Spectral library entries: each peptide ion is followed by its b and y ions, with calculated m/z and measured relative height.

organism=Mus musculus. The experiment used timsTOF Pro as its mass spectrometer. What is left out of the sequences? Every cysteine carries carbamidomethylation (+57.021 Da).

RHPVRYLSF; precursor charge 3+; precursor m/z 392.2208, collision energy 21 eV
323.698 55 b5 2+
391.220 9 b3
405.230 44 b6 2+
441.248 66 y7 2+
461.772 54 b7 2+
490.288 17 b4
505.288 100 b8 2+
685.367 29 y5
784.435 21 y6
809.453 14 b6
881.488 18 y7

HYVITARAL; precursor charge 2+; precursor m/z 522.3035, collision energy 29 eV
301.130 68 b2
400.198 45 b3
430.277 18 y4
513.282 64 b4
531.325 39 y5
644.409 48 y6
743.477 100 y7
906.541 50 y8

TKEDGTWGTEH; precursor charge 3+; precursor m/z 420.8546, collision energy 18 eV
315.138 85 y5 2+
386.167 61 y3
409.688 97 b7 2+
438.198 45 b8 2+
443.188 72 y4
531.241 61 b5
629.268 64 y5
632.289 100 b6
818.368 10 b7

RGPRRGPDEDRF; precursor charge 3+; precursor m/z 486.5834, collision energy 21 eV
312.196 55 b5 2+
340.707 100 b6 2+
437.214 45 y3
446.747 80 b8 2+
467.284 74 b4
496.233 58 y8 2+
566.257 71 y4
568.781 73 b10 2+
651.321 66 y11 2+
778.337 58 y6
835.358 60 y7

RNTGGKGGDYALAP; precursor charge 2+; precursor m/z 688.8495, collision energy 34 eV
300.192 75 y3
372.199 100 b3
429.220 13 b4
486.242 70 b5
534.292 90 y5
614.337 59 b6
728.380 54 b8
843.407 96 b9
1006.470 69 b10
1077.507 13 b11

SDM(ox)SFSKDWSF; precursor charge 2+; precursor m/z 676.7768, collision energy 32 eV
554.225 15 y4
682.320 87 y5
769.352 35 y6
799.329 98 b7
914.356 71 b8
916.420 39 y7
1003.452 35 y8
1100.435 100 b9

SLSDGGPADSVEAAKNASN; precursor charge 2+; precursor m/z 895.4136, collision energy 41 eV
403.182 57 b4
405.173 67 y4
533.268 100 y5
604.305 71 y6
614.278 57 b7
675.342 50 y7
685.315 64 b8
800.342 25 b9
804.385 50 y8
903.453 44 y9
986.443 40 b11
990.485 43 y10

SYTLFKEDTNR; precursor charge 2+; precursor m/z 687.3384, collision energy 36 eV
352.150 59 b3
390.210 37 y3
465.234 44 b4
505.237 57 y4
612.303 56 b5
634.279 50 y5
762.374 100 y6
869.440 55 b7
909.442 78 y7
984.467 22 b8
1022.527 51 y8

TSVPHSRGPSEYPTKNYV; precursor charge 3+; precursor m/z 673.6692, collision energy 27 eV
361.198 100 y6 2+
395.193 18 y3
568.278 68 b11 2+
599.293 45 y10 2+
649.810 58 b12 2+
721.388 38 y6
749.370 41 y13 2+
765.400 41 b7
812.908 47 b15 2+
817.900 32 y14 2+
866.426 90 y15 2+
869.929 65 b16 2+
884.451 47 y7
915.960 31 y16 2+

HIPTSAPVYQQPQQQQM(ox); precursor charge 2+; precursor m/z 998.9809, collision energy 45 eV
422.170 49 y3
449.251 48 b4
536.283 73 b5
550.229 34 y4
607.320 44 b6
678.288 33 y5
775.340 100 y6
803.441 20 b8
903.399 28 y7
966.504 43 b9
1031.458 24 y8
1094.563 7 b10

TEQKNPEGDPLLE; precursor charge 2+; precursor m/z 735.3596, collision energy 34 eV
471.281 78 y4
487.251 98 b4
601.294 100 b5
643.330 41 y6
698.347 68 b6
827.389 90 b7
869.425 44 y8
884.411 97 b8
983.468 69 y9
999.438 98 b9

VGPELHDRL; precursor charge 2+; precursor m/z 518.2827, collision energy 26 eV
383.193 37 b4
403.230 100 y3
496.277 47 b5
540.289 76 y4
633.336 38 b6
653.373 93 y5
748.362 22 b7
782.416 84 y6
879.468 30 y7
936.490 45 y8

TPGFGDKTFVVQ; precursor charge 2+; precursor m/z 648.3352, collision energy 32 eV
345.213 85 y3
403.198 17 b4
492.282 26 y4
575.246 67 b6
703.341 56 b7
721.424 21 y6
804.389 60 b8
836.451 57 y7
893.473 59 y8
951.457 32 b9
1040.541 100 y9
1050.526 39 b10
1097.563 73 y10

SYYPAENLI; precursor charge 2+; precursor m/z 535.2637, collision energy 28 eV
414.166 60 b3
511.219 79 b4
559.309 66 y5
582.256 91 b5
656.361 84 y6
711.298 100 b6
819.425 85 y7
825.341 93 b7
938.425 71 b8